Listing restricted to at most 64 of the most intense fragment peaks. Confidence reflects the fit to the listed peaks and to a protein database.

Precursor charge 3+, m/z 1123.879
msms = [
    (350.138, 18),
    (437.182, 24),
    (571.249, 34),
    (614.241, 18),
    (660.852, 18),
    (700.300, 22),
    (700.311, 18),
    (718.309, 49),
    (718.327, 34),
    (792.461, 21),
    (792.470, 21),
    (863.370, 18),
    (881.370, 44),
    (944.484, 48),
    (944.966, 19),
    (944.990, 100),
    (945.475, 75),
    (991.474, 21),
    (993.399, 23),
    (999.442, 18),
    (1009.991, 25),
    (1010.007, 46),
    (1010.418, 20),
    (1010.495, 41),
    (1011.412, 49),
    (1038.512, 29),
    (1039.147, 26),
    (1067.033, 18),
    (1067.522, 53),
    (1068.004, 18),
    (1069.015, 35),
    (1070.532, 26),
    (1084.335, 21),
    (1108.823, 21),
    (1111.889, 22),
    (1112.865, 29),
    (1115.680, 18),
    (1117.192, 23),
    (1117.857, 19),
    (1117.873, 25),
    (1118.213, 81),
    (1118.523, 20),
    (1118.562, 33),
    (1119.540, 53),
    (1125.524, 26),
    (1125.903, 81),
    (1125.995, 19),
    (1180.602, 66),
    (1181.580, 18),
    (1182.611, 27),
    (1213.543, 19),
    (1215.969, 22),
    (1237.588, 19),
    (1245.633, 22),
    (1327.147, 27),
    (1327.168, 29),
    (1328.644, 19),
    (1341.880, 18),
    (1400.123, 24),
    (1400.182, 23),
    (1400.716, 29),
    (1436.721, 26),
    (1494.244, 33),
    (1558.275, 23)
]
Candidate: EQQNAFYEILN[Deamidated]MPNLNEEQRN[Deamidated]GFIQSLK
Conf.: 55%
Next best: EQQNAFYEILNMPN[Deamidated]LNEEQRN[Deamidated]GFIQSLK [10%]; EQQNAFYEILNMPNLN[Deamidated]EEQRN[Deamidated]GFIQSLK [5%]; EQQNAFYEILN[Deamidated]MPNLNEEQ[Deamidated]RNGFIQSLK [5%]; something else [25%]
The peaks do not settle the modification site.
Observed mass: 3368.615 Da
Assigned peaks, taking the likeliest candidate: 792.461 [y7], 660.852 [y11(2+)], 944.484 [y16(2+)], 1010.007 [y17(2+)], 1067.522 [y18(2+)], 1180.602 [y20(2+)], 1400.182 [y23(2+)], 571.249 [b5], 718.309 [b6], 881.370 [b7], 1010.418 [b8], 700.300 [b6-H2O], 863.370 [b7-H2O], 993.399 [b8-NH3], 1117.873 [precursor-H2O(3+)], 1118.213 [precursor-NH3(3+)], 944.990 [y16(2+)+i]

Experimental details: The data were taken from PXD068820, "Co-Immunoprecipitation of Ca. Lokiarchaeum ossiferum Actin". The sample comes from Candidatus Lokiarchaeum ossiferum. Recorded for this sample: material: formaldehyde-crosslinked cell lysate; treatment: anti-Lokiactin antibody pull-down; extract: immunoprecipitation, on-bead digest. The proteins were cleaved with trypsin. For these measurements the instrument was timsTOF HT.